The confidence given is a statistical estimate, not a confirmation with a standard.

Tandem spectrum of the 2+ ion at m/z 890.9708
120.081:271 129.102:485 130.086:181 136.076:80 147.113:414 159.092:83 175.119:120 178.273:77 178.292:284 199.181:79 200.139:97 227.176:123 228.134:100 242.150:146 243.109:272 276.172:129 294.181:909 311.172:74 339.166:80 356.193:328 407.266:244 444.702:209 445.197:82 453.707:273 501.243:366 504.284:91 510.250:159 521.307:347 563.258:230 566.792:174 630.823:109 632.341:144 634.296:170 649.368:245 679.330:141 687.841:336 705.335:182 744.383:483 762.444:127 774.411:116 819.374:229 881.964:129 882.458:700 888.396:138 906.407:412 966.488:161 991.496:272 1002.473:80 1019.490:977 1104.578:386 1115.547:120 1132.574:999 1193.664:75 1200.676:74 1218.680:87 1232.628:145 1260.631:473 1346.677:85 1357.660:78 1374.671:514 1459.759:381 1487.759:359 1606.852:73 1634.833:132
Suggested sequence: RNYEAANSLIQNLFK 99%
PTMs: none
Molecular formula: C79H125N23O24
Calculated monoisotopic mass: 1779.9268 Da
Precursor error: +0.1 ppm
Protein: Piwi-like protein 1 (Piwil1, Q9JMB7)
Observed mass: 1779.927 Da
Residues whose order the peaks leave open: R1-E4
Annotation:
120.081 271 imm F
129.102 485 y_1-H2O
130.086 181 y_1-NH3
136.076 80 imm Y
147.113 414 y_1
159.092 83 none
175.119 120 none
178.273 77 none
178.292 284 none
199.181 79 int LI-CO
200.139 97 int NL-CO
227.176 123 int LI
228.134 100 int NL
242.150 146 int IQ
243.109 272 int QN
276.172 129 y_2-H2O
294.181 909 y_2
311.172 74 none
339.166 80 none
356.193 328 int IQN
407.266 244 y_3
444.702 209 b_8-H2O(2+)
445.197 82 b_8-NH3(2+)
453.707 273 b_8(2+)
501.243 366 b_9-H2O(2+)
504.284 91 y_4-NH3
510.250 159 b_9(2+)
521.307 347 y_4
563.258 230 b_4
566.792 174 b_10(2+)
630.823 109 b_11(2+)
632.341 144 y_5-NH3
634.296 170 b_5
649.368 245 y_5
679.330 141 b_12-NH3(2+)
687.841 336 b_12(2+)
705.335 182 b_6
744.383 483 b_13(2+)
762.444 127 y_6
774.411 116 none
819.374 229 b_7
881.964 129 prec-H2O(2+)
882.458 700 prec-NH3(2+)
888.396 138 b_8-H2O
906.407 412 b_8
966.488 161 none
991.496 272 a_9
1002.473 80 b_9-NH3
1019.490 977 b_9
1104.578 386 a_10
1115.547 120 b_10-NH3
1132.574 999 b_10
1193.664 75 none
1200.676 74 y_11-H2O
1218.680 87 y_11
1232.628 145 none
1260.631 473 b_11
1346.677 85 a_12
1357.660 78 b_12-NH3
1374.671 514 b_12
1459.759 381 a_13
1487.759 359 b_13
1606.852 73 none
1634.833 132 b_14

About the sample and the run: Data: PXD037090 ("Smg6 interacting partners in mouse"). The sample was taken from Mus musculus. Enzyme: trypsin. MS instrument: LTQ Orbitrap Elite | fragmentation: HCD.